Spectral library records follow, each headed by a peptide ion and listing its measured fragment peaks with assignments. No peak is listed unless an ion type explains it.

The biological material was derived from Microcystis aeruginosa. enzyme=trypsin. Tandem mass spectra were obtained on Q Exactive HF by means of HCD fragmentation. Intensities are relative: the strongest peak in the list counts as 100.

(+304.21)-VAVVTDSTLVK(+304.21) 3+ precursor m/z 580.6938
(171.076 8) [internal ST-H2O]  (173.128 2) [internal VT-CO]
(183.113 7) [internal VT-H2O]  (187.144 6) [internal TL-CO]
(189.087 6) [internal ST]  (201.124 7) [internal VT]
(215.139 2) [internal TL]  (217.082 16) [internal TD]
(305.209 19) [tag ion]  (376.283 3) [a1]
(404.277 48) [b1]  (451.314 88) [y1]
(475.315 68) [b2]  (546.390 9) [a3]
(550.383 65) [y2]  (574.383 100) [b3]
(663.463 13) [y3]  (673.456 38) [b4]
(756.490 4) [b5-H2O]  (764.510 2) [y4]
(774.505 6) [b5]  (889.527 15) [b6]
(958.547 9) [b7-H2O]  (976.571 2) [b7]
(1059.593 12) [b8-H2O]
Confidence in the match: 99%